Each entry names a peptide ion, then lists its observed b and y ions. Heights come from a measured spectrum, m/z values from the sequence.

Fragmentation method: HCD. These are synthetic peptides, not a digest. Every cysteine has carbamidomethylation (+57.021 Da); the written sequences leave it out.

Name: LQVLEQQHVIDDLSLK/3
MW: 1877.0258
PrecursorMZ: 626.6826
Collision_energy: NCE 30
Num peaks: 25
147.113 12 y1
242.150 83 b2
260.197 7 y2
341.218 15 b3
347.229 9 y3
454.302 1 b4
460.313 15 y4
488.764 1 b8 2+
520.293 4 y9 2+
538.298 1 b9 2+
575.340 11 y5
584.322 1 y10 2+
648.351 9 y11 2+
690.367 9 y6
709.867 1 b12 2+
712.873 24 y12 2+
769.415 54 y13 2+
803.451 18 y7
818.949 100 y14 2+
882.978 6 y15 2+
902.519 12 y8
1039.578 13 y9
1167.637 3 y10
1295.695 2 y11
1424.738 2 y12

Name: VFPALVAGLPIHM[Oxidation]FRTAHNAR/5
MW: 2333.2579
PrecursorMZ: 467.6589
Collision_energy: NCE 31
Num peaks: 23
175.119 19 y1
247.144 17 b2
344.197 7 b3
415.234 15 b4
419.540 26 y10 3+
457.235 12 y11 3+
486.760 11 y8 2+
489.586 100 y12 3+
497.258 2 y4
527.281 10 y13 3+
528.318 21 b5
546.288 6 y14 3+
560.277 15 y9 2+
569.967 22 y15 3+
602.990 4 y16 3+
627.386 10 b6
628.807 75 y10 2+
669.343 3 y6
685.349 25 y11 2+
733.875 96 y12 2+
818.928 11 y14 2+
854.447 15 y15 2+
903.981 4 y16 2+

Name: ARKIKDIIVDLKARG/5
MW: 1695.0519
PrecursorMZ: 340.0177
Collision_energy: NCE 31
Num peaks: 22
216.140 7 y4 2+
228.146 9 b2
232.140 5 y2
238.154 7 b6 3+
272.682 72 y5 2+
299.213 14 b5 2+
303.178 78 y3
330.195 37 y6 2+
356.240 12 b3
356.727 34 b6 2+
379.730 47 y7 2+
413.269 70 b7 2+
431.272 100 y4
436.272 5 y8 2+
469.325 9 b4
469.811 24 b8 2+
544.357 43 y5
597.419 15 b5
659.383 49 y6
712.446 25 b6
758.452 6 y7
825.531 4 b7

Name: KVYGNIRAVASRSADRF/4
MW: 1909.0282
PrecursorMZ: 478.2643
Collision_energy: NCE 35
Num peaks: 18
166.086 11 y1
228.171 2 b2
322.187 9 y2
376.196 1 y6 2+
419.712 1 y7 2+
450.253 2 y12 3+
455.230 2 y8 2+
504.765 1 y9 2+
507.274 12 y14 3+
508.251 2 y4
530.290 1 b15 3+
540.283 7 y10 2+
561.629 100 y15 3+
562.298 42 b5
594.652 96 y16 3+
731.897 1 y13 2+
751.385 1 y6
760.408 1 y14 2+

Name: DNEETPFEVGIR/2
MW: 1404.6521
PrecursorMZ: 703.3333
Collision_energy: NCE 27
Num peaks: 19
175.119 3 y1
230.077 20 b2
288.203 1 y2
345.224 13 y3
359.120 16 b3
409.232 8 y7 2+
444.293 8 y4
459.756 4 y8 2+
488.162 9 b4
573.336 6 y5
589.210 9 b5
720.404 4 y6
817.457 100 y7
833.331 1 b7
918.504 40 y8
962.374 1 b8
1047.547 23 y9
1061.442 1 b9
1176.589 9 y10

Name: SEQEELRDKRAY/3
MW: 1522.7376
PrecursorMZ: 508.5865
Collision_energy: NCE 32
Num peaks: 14
182.081 1 y1
217.082 16 b2
253.118 1 y2
345.140 1 b3
404.725 2 y6 2+
409.219 1 y3
461.267 11 y7 2+
525.788 10 y8 2+
537.314 21 y4
590.309 33 y9 2+
636.321 1 b10 2+
652.341 2 y5
654.339 100 y10 2+
718.860 15 y11 2+

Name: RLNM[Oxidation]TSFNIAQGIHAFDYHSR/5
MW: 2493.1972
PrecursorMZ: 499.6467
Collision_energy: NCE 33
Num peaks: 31
175.119 15 y1
200.109 16 y3 2+
262.151 30 y2
266.139 23 b4 2+
270.192 9 b2
281.640 26 y4 2+
299.140 7 y7 3+
316.663 4 b5 2+
344.826 7 y8 3+
384.235 71 b3
399.210 20 y3
448.206 7 y7 2+
467.893 12 y12 3+
516.736 60 y8 2+
531.271 24 b4
562.273 32 y4
573.278 13 y9 2+
601.789 35 y10 2+
632.318 17 b5
665.818 18 y11 2+
675.335 5 b12 2+
677.300 15 y5
701.337 100 y12 2+
719.350 24 b6
757.879 14 y13 2+
814.900 9 y14 2+
824.369 31 y6
895.406 38 y7
980.462 10 b8
1032.465 27 y8
1202.570 8 y10

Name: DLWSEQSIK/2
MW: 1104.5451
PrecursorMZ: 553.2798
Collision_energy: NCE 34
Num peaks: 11
147.113 37 y1
229.118 25 b2
260.197 13 y2
347.229 16 y3
415.198 4 b3
439.224 7 y7 2+
475.287 14 y4
502.230 1 b4
604.330 19 y5
691.362 100 y6
877.441 70 y7

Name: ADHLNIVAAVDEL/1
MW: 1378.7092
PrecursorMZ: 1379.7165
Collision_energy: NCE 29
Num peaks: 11
324.130 20 b3
437.214 25 b4
551.257 64 b5
664.341 100 b6
763.410 85 b7
834.447 65 b8
905.484 71 b9
1004.552 47 b10
1119.579 19 b11
1193.652 8 y11
1248.622 23 b12

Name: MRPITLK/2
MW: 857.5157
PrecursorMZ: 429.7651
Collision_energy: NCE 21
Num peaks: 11
147.113 63 y1
260.197 18 y2
288.149 14 b2
300.170 7 b5 2+
356.712 3 b6 2+
361.245 7 y3
364.245 1 y6 2+
498.286 11 b4
571.381 21 y5
599.333 44 b5
712.417 100 b6

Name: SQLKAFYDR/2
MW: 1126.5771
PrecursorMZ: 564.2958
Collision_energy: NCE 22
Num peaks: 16
175.119 42 y1
216.098 100 b2
290.146 4 y2
329.182 46 b3
400.208 9 y6 2+
453.209 11 y3
456.751 47 y7 2+
520.780 8 y8 2+
528.314 18 b5
600.278 32 y4
671.315 91 y5
675.382 7 b6
799.410 56 y6
838.446 2 b7
912.494 46 y7
953.473 23 b8